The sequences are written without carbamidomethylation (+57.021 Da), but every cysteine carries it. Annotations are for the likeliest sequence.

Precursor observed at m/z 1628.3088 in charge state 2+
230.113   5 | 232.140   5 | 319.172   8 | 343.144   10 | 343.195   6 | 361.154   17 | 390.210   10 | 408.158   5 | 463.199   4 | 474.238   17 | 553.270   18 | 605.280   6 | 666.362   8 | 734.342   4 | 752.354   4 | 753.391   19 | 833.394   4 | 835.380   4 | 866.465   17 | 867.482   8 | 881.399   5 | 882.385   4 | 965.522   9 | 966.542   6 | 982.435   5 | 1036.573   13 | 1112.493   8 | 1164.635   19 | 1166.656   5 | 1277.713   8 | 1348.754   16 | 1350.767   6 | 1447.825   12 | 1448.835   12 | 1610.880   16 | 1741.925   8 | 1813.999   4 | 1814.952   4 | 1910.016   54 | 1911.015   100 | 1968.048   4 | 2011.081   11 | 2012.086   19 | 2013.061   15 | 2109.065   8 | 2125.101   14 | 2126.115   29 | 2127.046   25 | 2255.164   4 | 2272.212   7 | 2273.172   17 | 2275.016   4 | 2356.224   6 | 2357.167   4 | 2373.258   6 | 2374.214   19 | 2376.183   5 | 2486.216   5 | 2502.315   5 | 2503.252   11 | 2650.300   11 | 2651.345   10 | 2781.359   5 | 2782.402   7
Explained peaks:
232.140	y2 +GR
319.172	y3 +S
390.210	y4 +A
553.270	y5 +Y
666.362	y6 +L
753.391	y7 +S
866.465	y8 +L
965.522	y9 +V
1036.573	y10 +A
1164.635	y11 +Q
1277.713	y12 +I
1348.754	y13 +A
1447.825	y14 +V
1610.880	y15 +Y
2651.345	y24
2782.402	y25 +M
361.154	b3 +MTQ
474.238	b4 +I
605.280	b5 +M
752.354	b6 +F
881.399	b7 +E
2503.252	b22
2357.167	y22-H2O
343.144	b3-H2O
734.342	b6-H2O
2486.216	b22-NH3
343.195	int. TQI
408.158	int. MFE
1448.835	y14 isotope
Leading candidate: MTQIMFEAFNTP[+15.9949]AM[+15.9949]YVAIQAVLSLYASGR
Est. probability: 55%
Alternative assignments: M[+15.9949]TQIM[+15.9949]FEAFNTPAMYVAIQAVLSLYASGR (40%)
The site of the modification is ambiguous.
Observed mass: 3254.603 Da

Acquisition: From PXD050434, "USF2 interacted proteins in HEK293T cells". Sample origin: Homo sapiens. USF2 was identified as a repressor of lysosomal genes, and this study seeks its co-repressor complex. GFP-tagged USF2 was overexpressed in HEK293T cells and pulled down with GFP-Trap beads, and the co-purified proteins were identified by LC-MS/MS. Conditions of this sample: strain: HEK293T; material: cells; genotype: overexpression of GFP-USF2; treatment: GFP-Trap pull-down (bait GFP-USF2); extract: GFP-Trap eluate. The proteins were cleaved with trypsin. Acquisition details: instrument Orbitrap Exploris 240, fragmentation HCD.